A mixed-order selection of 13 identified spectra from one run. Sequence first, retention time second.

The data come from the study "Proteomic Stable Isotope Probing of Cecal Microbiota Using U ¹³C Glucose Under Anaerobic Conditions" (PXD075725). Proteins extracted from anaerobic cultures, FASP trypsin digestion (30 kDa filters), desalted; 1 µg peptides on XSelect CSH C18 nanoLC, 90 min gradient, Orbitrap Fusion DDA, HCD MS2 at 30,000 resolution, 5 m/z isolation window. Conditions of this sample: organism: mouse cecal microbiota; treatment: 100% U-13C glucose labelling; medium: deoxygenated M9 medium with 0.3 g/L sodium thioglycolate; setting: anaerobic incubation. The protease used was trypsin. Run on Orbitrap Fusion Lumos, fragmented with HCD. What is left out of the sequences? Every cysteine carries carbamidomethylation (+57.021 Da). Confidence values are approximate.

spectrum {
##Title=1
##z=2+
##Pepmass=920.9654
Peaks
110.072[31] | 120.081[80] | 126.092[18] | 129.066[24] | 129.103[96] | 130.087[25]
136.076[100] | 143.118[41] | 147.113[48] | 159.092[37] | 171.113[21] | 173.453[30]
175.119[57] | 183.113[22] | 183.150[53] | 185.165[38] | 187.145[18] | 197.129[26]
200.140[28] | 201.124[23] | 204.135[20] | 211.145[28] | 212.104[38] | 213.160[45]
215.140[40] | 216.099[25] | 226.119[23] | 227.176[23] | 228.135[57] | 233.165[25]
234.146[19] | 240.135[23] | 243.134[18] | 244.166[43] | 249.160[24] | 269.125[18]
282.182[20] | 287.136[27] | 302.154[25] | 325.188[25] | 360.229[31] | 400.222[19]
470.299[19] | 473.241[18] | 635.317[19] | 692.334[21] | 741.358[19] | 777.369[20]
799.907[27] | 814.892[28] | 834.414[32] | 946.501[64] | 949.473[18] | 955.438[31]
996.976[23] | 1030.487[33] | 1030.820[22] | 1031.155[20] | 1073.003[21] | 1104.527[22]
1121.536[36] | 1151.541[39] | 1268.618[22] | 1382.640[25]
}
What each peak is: 175.119: y1, 949.473: y8, 1121.536: y10, 1382.640: y12, 741.358: y13^2, 814.892: y14^2, 213.160: b2, 360.229: b3, 185.165: a2, 120.081: F immonium
Rank 1: VLFVNFGDKEAVESMR [near certain, 99%]
RT (min): 55.2

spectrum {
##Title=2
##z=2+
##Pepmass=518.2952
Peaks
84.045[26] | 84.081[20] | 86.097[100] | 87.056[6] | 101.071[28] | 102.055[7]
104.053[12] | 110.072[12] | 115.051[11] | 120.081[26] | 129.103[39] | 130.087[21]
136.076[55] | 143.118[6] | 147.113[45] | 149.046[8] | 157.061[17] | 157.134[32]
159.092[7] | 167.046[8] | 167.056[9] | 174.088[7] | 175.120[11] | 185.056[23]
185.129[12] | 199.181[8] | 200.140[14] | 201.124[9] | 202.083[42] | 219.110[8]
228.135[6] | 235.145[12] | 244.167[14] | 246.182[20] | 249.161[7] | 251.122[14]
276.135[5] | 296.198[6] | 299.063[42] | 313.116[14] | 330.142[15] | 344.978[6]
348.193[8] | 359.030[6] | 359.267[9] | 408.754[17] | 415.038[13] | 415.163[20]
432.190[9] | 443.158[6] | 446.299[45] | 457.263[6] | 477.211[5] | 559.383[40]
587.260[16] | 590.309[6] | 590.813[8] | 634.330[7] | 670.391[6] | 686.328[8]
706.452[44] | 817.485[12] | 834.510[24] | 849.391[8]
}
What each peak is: 147.113: y1, 246.182: y2, 359.267: y3, 446.299: y4, 559.383: y5, 706.452: y6, 834.510: y7, 202.083: b2, 330.142: b3, 477.211: b4, 129.103: y1-H2O, 130.087: y1-NH3, 817.485: y7-NH3, 408.754: y7-H2O^2, 185.056: b2-NH3, 313.116: b3-NH3, 174.088: a2, 201.124: internal IS, 276.135: internal QF, 348.193: internal FIS, 84.045: Q-NH3 immonium, 84.081: K-NH3 immonium, 86.097: L/I immonium, 87.056: N immonium, 101.071: Q immonium, 120.081: F immonium
Rank 1: SNQFISLVK [near certain, 99%]
RT (min): 38.5

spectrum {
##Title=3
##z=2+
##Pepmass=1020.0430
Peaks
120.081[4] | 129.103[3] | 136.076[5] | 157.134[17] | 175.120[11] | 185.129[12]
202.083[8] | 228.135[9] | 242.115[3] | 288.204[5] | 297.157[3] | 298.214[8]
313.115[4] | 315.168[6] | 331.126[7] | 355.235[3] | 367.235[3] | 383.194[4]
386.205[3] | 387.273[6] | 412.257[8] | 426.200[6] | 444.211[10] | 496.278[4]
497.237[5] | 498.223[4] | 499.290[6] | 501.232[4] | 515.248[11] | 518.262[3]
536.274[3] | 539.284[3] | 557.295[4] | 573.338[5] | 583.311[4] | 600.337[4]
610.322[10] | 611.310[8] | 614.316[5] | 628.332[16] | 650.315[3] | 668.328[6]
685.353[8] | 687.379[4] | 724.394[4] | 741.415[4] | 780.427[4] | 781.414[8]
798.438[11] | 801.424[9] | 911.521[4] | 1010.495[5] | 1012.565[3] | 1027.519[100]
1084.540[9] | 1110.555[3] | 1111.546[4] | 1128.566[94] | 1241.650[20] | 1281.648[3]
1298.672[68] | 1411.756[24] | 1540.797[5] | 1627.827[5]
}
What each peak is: 175.120: y1, 288.204: y2, 387.273: y3, 573.338: y5, 687.379: y6, 801.424: y7, 1027.519: y9, 1128.566: y10, 1241.650: y11, 1298.672: y12, 1411.756: y13, 1540.797: y14, 1627.827: y15, 185.129: b2, 298.214: b3, 412.257: b4, 499.290: b5, 628.332: b6, 741.415: b7, 798.438: b8, 911.521: b9, 1012.565: b10, 1010.495: y9-NH3, 1110.555: y10-H2O, 1111.546: y10-NH3, 1281.648: y12-NH3, 610.322: b6-H2O, 611.310: b6-NH3, 724.394: b7-NH3, 780.427: b8-H2O, 781.414: b8-NH3, 157.134: a2, 600.337: a6, 202.083: internal NS, 228.135: internal IN, 297.157: internal INS-H2O, 313.115: internal NSE-H2O, 315.168: internal INS, 331.126: internal NSE, 444.211: internal INSE
Rank 1: AIINSELGITPENNGEVIR [near certain, 99%]
RT (min): 54.4

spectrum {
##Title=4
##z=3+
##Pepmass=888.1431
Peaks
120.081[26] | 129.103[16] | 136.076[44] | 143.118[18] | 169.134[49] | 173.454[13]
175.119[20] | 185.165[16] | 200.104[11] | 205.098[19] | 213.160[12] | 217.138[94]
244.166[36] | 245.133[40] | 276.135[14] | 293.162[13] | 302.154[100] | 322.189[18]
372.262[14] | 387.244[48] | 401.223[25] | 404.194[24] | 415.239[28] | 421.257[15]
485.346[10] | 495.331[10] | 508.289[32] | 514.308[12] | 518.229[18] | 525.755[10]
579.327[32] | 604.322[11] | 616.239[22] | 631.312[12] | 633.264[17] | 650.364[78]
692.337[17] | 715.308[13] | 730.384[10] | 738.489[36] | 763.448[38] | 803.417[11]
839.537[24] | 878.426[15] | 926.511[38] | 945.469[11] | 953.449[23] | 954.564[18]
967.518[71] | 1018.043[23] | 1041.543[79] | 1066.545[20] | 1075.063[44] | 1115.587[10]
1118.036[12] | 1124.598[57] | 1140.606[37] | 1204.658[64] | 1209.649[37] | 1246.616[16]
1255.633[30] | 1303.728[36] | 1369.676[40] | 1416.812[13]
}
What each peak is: 244.166: y2, 372.262: y3, 485.346: y4, 738.489: y7, 839.537: y8, 954.564: y9, 1204.658: y11, 1303.728: y12, 1416.812: y13, 967.518: y17^2, 1018.043: y18^2, 1075.063: y19^2, 1124.598: y20^2, 1209.649: y22^2, 245.133: b2, 302.154: b3, 415.239: b4, 514.308: b5, 1246.616: b11, 129.103: y1-H2O, 1066.545: y19-NH3^2, 1115.587: y20-H2O^2, 217.138: a2, 387.244: a4, 185.165: internal IV-CO, 213.160: internal IV, 401.223: internal MGIV, 495.331: internal PGVLK, 518.229: internal PEYQ, 631.312: internal PEYQI, 730.384: internal PEYQIV, 136.076: Y immonium
Rank 1: IMGIVNTPEYQIVYSDTPGVLKPK [near certain, 99%]
Likely interfering peptide: FGAQNDVDYIAASFVR/2 at m/z 886.93, with 175.119: y1, 205.098: b2, 276.135: b3, 404.194: b4, 421.257: y3, 508.289: y4, 579.327: y5, 633.264: b6, 650.364: y6, 763.448: y7, 926.511: y8, 1041.543: y9, 1140.606: y10, 1255.633: y11, 1369.676: y12
RT (min): 72.8

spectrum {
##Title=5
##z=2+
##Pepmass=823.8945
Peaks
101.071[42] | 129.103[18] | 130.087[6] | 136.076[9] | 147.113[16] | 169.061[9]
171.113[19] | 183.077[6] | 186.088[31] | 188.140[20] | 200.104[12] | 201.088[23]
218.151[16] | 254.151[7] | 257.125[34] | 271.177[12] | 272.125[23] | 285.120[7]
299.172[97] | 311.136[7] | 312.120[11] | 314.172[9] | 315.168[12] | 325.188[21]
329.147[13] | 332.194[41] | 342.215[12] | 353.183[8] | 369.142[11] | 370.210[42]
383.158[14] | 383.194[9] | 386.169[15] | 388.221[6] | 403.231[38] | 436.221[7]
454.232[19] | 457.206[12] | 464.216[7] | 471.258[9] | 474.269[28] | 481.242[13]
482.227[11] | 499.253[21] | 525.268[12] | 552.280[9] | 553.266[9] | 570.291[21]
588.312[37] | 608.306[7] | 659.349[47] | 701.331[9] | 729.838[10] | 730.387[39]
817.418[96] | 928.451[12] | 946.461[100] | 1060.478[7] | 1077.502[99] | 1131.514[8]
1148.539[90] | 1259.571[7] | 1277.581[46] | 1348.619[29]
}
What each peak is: 147.113: y1, 218.151: y2, 332.194: y3, 403.231: y4, 474.269: y5, 588.312: y6, 659.349: y7, 730.387: y8, 817.418: y9, 946.461: y10, 1077.502: y11, 1148.539: y12, 1277.581: y13, 1348.619: y14, 171.113: b2, 299.172: b3, 370.210: b4, 499.253: b5, 570.291: b6, 701.331: b7, 129.103: y1-H2O, 130.087: y1-NH3, 315.168: y3-NH3, 928.451: y10-H2O, 1060.478: y11-NH3, 1131.514: y12-NH3, 1259.571: y13-H2O, 729.838: y15-H2O^2, 353.183: b4-NH3, 481.242: b5-H2O, 482.227: b5-NH3, 552.280: b6-H2O, 553.266: b6-NH3, 271.177: a3, 342.215: a4, 471.258: a5, 183.077: internal AE-H2O, 186.088: internal GQ, 200.104: internal QA, 201.088: internal AE, 257.125: internal GQA, 272.125: internal AEA, 311.136: internal QAE-H2O, 329.147: internal QAE, 386.169: internal GQAE, 101.071: Q immonium
Rank 1: LGQAEAMESAANAANAK [near certain, 99%]
RT (min): 26.9

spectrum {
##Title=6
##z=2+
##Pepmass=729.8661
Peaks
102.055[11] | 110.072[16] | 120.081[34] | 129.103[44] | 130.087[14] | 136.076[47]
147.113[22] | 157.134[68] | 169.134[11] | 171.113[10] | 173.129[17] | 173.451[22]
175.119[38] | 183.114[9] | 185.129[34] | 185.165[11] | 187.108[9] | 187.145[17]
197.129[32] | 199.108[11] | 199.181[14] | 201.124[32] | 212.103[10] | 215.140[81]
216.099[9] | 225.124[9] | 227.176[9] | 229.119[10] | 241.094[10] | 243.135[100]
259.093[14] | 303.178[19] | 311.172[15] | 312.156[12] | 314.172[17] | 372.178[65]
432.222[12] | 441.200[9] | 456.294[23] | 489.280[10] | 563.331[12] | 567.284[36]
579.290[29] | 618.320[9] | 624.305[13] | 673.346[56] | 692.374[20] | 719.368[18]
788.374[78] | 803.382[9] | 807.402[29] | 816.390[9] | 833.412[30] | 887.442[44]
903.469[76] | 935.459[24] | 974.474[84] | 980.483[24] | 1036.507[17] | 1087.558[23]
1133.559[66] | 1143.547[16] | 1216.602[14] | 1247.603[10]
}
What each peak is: 175.119: y1, 456.294: y4, 673.346: y6, 788.374: y7, 887.442: y8, 974.474: y9, 1087.558: y10, 1216.602: y11, 243.135: b2, 372.178: b3, 225.124: b2-H2O, 215.140: a2, 102.055: E immonium
Rank 1: LEELSVDGCPALR [near certain, 99%]
RT (min): 42.8

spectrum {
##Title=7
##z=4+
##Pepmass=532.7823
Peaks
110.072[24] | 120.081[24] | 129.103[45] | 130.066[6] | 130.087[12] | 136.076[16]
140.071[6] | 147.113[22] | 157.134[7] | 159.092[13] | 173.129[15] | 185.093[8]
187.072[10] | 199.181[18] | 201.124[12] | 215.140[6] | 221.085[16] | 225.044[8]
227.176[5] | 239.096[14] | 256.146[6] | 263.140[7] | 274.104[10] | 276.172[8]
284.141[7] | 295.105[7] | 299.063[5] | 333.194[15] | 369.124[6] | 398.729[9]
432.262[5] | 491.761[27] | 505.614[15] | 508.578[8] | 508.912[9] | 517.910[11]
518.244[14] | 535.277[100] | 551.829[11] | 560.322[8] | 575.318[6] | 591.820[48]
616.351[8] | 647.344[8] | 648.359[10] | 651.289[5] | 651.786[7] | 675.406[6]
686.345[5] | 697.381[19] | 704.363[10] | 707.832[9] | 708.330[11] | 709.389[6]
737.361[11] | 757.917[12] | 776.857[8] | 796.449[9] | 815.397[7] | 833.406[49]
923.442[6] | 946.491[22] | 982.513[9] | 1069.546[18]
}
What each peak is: 147.113: y1, 333.194: y2, 432.262: y3, 560.322: y4, 697.381: y5, 796.449: y6, 398.729: y6^2, 982.513: y8, 491.761: y8^2, 1069.546: y9, 535.277: y9^2, 591.820: y10^2, 648.359: y11^2, 276.172: b2, 647.344: b5, 704.363: b6, 833.406: b7, 946.491: b8, 129.103: y1-H2O, 130.087: y1-NH3, 815.397: b7-H2O, 173.129: internal IS-CO, 187.072: internal EG, 199.181: internal II-CO, 201.124: internal IS, 227.176: internal II, 274.104: internal SGE, 110.072: H immonium, 120.081: F immonium, 159.092: W immonium
Rank 1: FKELEGEIISGEVHQVWK [near certain, 99%]
RT (min): 56.8

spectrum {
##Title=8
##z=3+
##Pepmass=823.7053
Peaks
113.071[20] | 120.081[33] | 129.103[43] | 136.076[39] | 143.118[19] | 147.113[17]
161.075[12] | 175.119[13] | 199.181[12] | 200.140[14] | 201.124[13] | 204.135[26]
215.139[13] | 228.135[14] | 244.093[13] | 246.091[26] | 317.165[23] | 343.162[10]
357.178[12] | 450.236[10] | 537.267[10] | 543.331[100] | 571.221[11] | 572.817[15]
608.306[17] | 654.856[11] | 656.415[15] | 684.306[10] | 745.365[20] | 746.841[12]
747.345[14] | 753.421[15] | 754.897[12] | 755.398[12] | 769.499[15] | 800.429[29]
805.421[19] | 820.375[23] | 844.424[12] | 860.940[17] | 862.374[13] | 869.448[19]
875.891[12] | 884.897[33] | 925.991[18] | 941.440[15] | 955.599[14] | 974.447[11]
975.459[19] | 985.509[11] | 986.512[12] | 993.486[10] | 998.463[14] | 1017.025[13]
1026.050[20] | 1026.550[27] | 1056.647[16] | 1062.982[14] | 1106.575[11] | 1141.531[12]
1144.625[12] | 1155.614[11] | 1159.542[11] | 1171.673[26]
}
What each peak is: 147.113: y1, 204.135: y2, 537.267: y5, 608.306: y6, 745.365: y7, 1159.542: y11, 746.841: y14^2, 820.375: y15^2, 884.897: y16^2, 941.440: y17^2, 998.463: y18^2, 1062.982: y19^2, 246.091: b3, 129.103: y1-H2O, 1141.531: y11-H2O, 875.891: y16-H2O^2, 571.221: b6-NH3, 684.306: b7-NH3, 161.075: a2, 343.162: internal VEN, 357.178: internal ENI, 120.081: F immonium, 747.345: y14^2 isotope
Rank 1: GMGVENIEFADFDEAVHAAFDGK [near certain, 99%]
RT (min): 77.6

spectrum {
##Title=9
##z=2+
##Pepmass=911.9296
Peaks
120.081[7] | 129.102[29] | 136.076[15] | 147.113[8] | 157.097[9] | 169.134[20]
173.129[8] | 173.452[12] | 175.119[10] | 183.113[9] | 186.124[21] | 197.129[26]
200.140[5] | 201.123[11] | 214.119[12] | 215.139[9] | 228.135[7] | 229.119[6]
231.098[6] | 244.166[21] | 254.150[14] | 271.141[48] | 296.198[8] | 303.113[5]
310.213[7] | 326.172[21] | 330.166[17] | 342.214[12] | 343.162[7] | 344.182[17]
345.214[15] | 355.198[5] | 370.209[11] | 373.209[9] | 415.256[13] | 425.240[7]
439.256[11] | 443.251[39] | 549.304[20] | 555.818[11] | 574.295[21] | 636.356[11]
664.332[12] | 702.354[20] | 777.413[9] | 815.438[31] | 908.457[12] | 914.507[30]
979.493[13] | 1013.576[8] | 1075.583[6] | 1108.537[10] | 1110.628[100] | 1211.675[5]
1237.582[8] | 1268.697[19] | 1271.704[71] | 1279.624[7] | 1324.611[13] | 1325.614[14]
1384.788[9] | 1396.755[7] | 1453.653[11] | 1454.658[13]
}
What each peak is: 147.113: y1, 244.166: y2, 345.214: y3, 549.304: y5, 664.332: y6, 777.413: y7, 908.457: y8, 979.493: y9, 1108.537: y10, 1237.582: y11, 1324.611: y12, 1453.653: y13, 157.097: b2, 271.141: b3, 370.209: b4, 129.102: a2, 342.214: a4, 343.162: internal NVE, 120.081: F immonium, 1325.614: y12 isotope, 1454.658: y13 isotope
Rank 1: GVNVESEEAMIDGFTPK [near certain, 99%]
RT (min): 65.3

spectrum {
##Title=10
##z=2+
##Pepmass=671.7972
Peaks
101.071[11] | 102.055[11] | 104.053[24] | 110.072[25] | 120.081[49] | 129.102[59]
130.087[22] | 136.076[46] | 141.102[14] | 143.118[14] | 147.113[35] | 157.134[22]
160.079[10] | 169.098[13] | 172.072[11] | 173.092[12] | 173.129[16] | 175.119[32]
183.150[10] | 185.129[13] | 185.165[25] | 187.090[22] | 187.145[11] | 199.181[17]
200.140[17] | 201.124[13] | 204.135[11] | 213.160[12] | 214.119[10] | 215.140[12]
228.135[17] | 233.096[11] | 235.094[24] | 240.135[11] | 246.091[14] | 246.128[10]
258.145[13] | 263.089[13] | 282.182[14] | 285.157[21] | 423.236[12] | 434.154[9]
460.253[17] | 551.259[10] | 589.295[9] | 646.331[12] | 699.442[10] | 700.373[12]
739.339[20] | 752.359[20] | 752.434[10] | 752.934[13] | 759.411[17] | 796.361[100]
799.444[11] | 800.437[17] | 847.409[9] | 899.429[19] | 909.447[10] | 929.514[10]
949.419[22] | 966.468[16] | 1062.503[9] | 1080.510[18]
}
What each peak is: 175.119: y1, 423.236: y3, 739.339: y7, 796.361: y8, 909.447: y9, 966.468: y10, 1080.510: y11, 263.089: b2, 434.154: b4, 1062.503: y11-H2O, 235.094: a2, 228.135: internal GIG, 285.157: internal NGI, 104.053: M immonium, 120.081: F immonium
Rank 1: MMNGIGGSGDFTR [near certain, 99%]
RT (min): 30.5

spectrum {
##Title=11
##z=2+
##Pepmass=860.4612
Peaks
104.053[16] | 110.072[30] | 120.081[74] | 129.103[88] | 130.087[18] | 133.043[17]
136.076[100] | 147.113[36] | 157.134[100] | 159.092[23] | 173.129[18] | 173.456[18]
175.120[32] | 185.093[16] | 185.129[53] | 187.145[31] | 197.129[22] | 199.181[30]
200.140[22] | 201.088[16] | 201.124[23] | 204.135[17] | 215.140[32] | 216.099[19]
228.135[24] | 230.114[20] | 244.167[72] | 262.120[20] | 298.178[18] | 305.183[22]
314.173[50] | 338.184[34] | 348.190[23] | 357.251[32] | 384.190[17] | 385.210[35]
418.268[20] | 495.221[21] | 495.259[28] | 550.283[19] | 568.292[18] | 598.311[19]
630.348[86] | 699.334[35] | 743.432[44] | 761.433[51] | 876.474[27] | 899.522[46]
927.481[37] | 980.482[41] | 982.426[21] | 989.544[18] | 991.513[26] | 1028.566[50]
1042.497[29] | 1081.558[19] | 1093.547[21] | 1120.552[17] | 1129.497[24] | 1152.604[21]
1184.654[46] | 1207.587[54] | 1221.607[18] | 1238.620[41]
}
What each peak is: 147.113: y1, 305.183: y3, 418.268: y4, 630.348: y6, 743.432: y7, 899.522: y9, 1028.566: y10, 1184.654: y12, 215.140: b2, 129.103: y1-H2O, 130.087: y1-NH3, 200.140: y2-H2O, 201.124: y2-NH3, 197.129: b2-H2O, 298.178: b3-H2O, 187.145: a2, 385.210: internal VEGV, 136.076: Y immonium
Rank 1: ITTGYGVEGVLPDISAK [near certain, 99%]
RT (min): 59.6

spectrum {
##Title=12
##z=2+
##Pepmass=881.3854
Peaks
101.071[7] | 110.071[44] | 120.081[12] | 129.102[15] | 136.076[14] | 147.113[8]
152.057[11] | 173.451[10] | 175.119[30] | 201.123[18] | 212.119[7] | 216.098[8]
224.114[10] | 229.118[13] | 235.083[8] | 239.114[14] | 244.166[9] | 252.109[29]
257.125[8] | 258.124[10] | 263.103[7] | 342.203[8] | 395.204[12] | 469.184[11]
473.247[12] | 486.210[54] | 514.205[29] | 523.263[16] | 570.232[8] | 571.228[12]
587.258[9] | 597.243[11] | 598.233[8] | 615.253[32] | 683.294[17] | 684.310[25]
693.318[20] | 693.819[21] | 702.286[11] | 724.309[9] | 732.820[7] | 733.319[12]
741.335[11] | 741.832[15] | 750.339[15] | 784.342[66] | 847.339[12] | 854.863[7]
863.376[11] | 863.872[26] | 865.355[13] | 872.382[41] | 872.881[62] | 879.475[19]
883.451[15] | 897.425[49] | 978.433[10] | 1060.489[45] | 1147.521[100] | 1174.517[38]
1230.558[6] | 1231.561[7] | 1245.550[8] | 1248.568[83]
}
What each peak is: 175.119: y1, 395.204: y3, 523.263: y5, 683.294: y6, 784.342: y7, 897.425: y8, 1060.489: y9, 1147.521: y10, 1248.568: y11, 693.318: y12^2, 750.339: y13^2, 263.103: b2, 514.205: b4, 615.253: b5, 702.286: b6, 865.355: b7, 978.433: b8, 1230.558: y11-H2O, 684.310: y12-H2O^2, 741.335: y13-H2O^2, 741.832: y13-NH3^2, 597.243: b5-H2O, 847.339: b7-H2O, 486.210: a4, 587.258: a5, 872.382: precursor-H2O^2, 872.881: precursor-NH3^2, 224.114: internal NH-CO, 239.114: internal HT, 252.109: internal NH, 110.071: H immonium, 120.081: F immonium, 136.076: Y immonium, 693.819: y12^2 isotope, 1231.561: y11-H2O isotope
Rank 1: FDNHTSYITCGAGYR [near certain, 99%]
RT (min): 25.4

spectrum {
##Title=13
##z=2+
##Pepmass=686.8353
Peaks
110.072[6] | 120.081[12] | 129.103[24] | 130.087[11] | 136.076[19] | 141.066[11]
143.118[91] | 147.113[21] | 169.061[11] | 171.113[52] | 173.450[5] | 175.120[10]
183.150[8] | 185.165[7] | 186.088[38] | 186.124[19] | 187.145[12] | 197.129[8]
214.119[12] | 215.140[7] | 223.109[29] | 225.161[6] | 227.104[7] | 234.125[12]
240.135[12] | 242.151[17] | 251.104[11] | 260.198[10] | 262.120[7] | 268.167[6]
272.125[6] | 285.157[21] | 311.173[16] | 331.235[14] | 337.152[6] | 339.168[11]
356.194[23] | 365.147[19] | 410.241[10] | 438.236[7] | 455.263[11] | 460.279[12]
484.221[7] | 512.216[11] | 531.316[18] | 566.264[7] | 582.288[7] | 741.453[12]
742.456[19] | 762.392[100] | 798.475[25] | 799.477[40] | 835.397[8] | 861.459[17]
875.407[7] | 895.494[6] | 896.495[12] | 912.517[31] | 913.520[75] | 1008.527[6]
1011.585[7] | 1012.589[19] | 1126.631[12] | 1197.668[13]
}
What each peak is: 175.120: y1, 762.392: y6, 861.459: y7, 1008.527: y8, 251.104: b2, 365.147: b3, 512.216: b4, 223.109: a2, 337.152: a3, 484.221: a4, 120.081: F immonium, 136.076: Y immonium
Rank 1: SYNFVPYNVNR [near certain, 99%]
RT (min): 41.0